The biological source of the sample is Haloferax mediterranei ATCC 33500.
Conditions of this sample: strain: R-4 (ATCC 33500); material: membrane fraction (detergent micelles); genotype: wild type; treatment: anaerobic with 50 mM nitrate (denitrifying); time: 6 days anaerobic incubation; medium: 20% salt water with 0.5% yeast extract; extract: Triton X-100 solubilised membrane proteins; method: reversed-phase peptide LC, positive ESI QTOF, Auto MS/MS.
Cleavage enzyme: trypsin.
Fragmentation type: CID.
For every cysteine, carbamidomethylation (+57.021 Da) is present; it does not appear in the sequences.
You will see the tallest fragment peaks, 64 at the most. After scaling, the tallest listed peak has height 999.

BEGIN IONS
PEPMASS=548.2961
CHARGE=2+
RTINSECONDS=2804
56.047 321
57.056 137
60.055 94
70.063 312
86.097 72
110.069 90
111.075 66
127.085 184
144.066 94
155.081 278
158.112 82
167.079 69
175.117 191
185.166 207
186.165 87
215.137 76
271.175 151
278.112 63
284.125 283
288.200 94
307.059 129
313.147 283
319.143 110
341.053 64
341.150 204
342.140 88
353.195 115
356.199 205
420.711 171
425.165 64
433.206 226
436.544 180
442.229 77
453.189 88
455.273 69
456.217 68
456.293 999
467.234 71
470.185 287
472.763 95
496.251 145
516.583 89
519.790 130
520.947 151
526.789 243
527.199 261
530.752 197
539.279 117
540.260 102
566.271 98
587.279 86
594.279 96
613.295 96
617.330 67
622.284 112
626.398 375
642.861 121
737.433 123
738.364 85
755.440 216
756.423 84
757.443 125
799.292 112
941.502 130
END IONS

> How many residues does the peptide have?
Peptide length = 11 residues.

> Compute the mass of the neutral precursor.
1094.578 Da, calculated as (m/z − 1.00728) × 2.

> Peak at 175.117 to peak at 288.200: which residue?
For a gap of 113.083, the match is leucine or isoleucine (L/I), with residue mass 113.084.

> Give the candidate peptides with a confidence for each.
1. GPGEEGIPALR 0.99

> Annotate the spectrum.
70.06 (P immonium), 86.10 (L/I immonium), 127.09 (a2), 155.08 (b2), 175.12 (y1), 271.18 (y2-NH3), 284.13 (int PGE), 288.20 (y2), 313.15 (a4), 341.15 (b4), 456.29 (y4), 470.19 (b5), 519.79 (y10²⁺), 539.28 (precursor-H2O²⁺), 622.28 (b7-H2O), 626.40 (y6), 737.43 (y7-H2O), 755.44 (y7), 941.50 (y9)